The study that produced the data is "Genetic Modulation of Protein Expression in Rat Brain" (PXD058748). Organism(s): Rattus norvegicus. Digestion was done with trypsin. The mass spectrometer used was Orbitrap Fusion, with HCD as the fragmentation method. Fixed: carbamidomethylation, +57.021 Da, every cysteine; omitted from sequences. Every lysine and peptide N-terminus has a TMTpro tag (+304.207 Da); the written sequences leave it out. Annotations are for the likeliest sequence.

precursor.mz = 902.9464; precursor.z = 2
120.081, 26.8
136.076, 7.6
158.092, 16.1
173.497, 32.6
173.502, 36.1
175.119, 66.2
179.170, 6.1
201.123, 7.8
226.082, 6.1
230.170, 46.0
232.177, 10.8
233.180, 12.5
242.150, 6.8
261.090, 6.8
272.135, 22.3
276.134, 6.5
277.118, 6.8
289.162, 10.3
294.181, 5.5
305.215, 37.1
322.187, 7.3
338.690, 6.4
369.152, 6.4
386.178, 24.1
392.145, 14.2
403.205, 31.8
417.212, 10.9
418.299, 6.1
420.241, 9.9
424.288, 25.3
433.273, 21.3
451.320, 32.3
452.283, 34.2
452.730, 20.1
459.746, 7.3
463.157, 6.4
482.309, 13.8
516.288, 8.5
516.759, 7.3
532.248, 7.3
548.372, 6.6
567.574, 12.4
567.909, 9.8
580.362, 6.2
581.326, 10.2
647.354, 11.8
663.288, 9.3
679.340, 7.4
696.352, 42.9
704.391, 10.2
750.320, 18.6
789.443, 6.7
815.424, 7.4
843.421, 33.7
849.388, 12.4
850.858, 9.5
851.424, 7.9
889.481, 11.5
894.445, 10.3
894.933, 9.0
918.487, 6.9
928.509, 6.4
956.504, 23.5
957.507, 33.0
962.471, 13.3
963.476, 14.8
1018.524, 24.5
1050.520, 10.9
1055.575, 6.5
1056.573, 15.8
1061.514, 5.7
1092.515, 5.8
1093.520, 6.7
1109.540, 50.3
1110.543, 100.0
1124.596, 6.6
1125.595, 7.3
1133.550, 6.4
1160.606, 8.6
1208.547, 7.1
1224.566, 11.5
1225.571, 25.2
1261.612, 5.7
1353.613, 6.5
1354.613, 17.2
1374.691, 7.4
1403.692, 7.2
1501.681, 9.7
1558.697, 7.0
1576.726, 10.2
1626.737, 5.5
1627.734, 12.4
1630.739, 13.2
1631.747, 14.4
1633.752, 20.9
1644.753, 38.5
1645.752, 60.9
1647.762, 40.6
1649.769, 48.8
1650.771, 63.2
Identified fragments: {"175.12": "y1", "289.16": "y2", "403.21": "y3", "532.25": "y4", "663.29": "y5", "750.32": "y6", "849.39": "y7", "962.47": "y8", "1109.54": "y9", "1224.57": "y10", "1353.61": "y11", "452.28": "b1", "581.33": "b2", "696.35": "b3", "843.42": "b4", "956.50": "b5", "1055.58": "b6", "158.09": "y1-NH3", "272.14": "y2-NH3", "386.18": "y3-NH3", "1092.52": "y9-NH3", "1124.60": "b7-H2O", "424.29": "a1", "815.42": "a4", "928.51": "a5", "392.15": "internal EDF", "120.08": "imm F", "305.22": "intact tag", "963.48": "y8 M+1", "1093.52": "y9-NH3 M+1", "1125.60": "b7-H2O M+1"}
Top candidate: FEDFLVSMENNR
Assignment confidence: 99%
Runners-up: n/a
Theoretical neutral mass: 1803.8786 Da; Precursor mass error: -0.2 ppm; Bonds covered: 11 of 11; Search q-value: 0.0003; Observed mass: 1803.878 Da; Order not shown by the fragments: none